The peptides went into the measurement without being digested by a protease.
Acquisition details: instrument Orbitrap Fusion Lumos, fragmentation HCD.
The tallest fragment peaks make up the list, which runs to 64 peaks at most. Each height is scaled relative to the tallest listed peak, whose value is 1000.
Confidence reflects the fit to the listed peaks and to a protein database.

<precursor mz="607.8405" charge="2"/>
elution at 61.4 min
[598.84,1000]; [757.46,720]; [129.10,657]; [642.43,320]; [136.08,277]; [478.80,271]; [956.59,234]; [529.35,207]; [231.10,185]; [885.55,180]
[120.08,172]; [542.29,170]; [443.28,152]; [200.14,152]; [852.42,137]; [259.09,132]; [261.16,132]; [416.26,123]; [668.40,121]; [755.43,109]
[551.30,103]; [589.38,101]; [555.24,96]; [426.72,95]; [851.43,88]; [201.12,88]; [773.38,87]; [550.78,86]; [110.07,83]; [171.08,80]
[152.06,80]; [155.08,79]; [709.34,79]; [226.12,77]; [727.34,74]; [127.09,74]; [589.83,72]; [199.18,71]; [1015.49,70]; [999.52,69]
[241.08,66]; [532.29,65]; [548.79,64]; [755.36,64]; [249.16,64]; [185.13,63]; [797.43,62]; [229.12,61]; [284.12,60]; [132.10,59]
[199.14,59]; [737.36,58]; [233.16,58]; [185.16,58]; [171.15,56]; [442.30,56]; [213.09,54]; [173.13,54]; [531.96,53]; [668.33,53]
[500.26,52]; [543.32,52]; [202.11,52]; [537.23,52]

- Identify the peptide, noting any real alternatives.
    EEAKDLIQRL (confidence 0.99)

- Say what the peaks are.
  132.10 = y1, 416.26 = y3, 529.35 = y4, 642.43 = y5, 757.46 = y6, 885.55 = y7, 443.28 = y7 2+, 956.59 = y8, 478.80 = y8 2+, 543.32 = y9 2+, 259.09 = b2, 542.29 = b9 2+, 241.08 = b2-H2O, 555.24 = b5-H2O, 231.10 = a2, 598.84 = precursor-H2O 2+, 200.14 = internal-AK, 201.12 = internal-DL-CO, 229.12 = internal-DL

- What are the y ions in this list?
  y1, y3, y4, y5, y6, y7, y8 and y9.